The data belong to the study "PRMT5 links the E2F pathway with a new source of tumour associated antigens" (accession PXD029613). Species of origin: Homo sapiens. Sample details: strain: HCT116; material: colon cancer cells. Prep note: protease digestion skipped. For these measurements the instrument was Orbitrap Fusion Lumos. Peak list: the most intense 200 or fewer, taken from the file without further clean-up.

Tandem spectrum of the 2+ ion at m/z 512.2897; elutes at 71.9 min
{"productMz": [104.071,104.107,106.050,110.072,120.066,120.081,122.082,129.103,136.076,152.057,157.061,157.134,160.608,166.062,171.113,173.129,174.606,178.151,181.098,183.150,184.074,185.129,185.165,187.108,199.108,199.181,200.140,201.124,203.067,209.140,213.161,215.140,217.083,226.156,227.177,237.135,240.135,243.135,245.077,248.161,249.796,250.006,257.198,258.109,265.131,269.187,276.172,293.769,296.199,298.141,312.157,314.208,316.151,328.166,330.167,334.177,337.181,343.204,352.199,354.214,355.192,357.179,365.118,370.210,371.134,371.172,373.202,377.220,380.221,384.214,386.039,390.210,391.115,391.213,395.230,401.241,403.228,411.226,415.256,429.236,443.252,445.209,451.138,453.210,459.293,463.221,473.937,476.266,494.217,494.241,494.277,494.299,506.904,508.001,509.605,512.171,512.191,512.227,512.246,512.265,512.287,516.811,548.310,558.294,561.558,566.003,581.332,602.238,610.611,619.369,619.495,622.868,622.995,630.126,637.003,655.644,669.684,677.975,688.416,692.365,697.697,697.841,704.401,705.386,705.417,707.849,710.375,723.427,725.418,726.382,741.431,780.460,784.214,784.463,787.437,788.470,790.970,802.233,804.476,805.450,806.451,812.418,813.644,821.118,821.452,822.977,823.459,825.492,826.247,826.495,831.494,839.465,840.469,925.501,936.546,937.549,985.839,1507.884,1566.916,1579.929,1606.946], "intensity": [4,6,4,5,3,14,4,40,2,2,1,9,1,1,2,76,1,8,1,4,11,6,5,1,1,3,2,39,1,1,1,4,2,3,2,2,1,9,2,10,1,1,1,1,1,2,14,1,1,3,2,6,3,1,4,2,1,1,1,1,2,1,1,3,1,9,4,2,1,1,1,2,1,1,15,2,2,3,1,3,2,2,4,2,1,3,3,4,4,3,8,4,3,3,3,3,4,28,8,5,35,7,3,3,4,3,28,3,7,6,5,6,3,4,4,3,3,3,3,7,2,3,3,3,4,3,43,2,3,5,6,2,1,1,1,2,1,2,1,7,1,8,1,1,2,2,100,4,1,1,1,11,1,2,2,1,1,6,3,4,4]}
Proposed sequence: SLLESVFKT
Confidence: 0.99
PTMs: none | Bond coverage: 8 of 8 | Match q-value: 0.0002 | Protein: Unconventional myosin-Ie (MYO1E, Q12965) | Protein's organism: Homo sapiens | Observed mass: 1022.565 Da | Stretches of unproven order: none
Peak annotations: {"120.066": "y1", "248.161": "y2", "395.230": "y3", "494.299": "y4", "581.332": "y5", "710.375": "y6", "823.459": "y7", "936.546": "y8", "201.124": "b2", "314.208": "b3", "443.252": "b4", "377.220": "y3-H2O", "692.365": "y6-H2O", "805.450": "y7-H2O", "403.228": "y7-H2O 2+", "296.199": "b3-H2O", "173.129": "a2", "415.256": "a4", "187.108": "int(SV)", "199.181": "int(LL-CO)", "215.140": "int(LE-CO)", "217.083": "int(ES)", "227.177": "int(LL)", "243.135": "int(LE)", "276.172": "int(FK)", "298.141": "int(ESV-H2O)", "312.157": "int(LES-H2O)", "316.151": "int(ESV)", "330.167": "int(LES)", "334.177": "int(SVF)", "429.236": "int(LESV)", "463.221": "int(ESVF)", "120.081": "immonium F", "806.451": "y7-H2O isotope", "937.549": "y8 isotope"}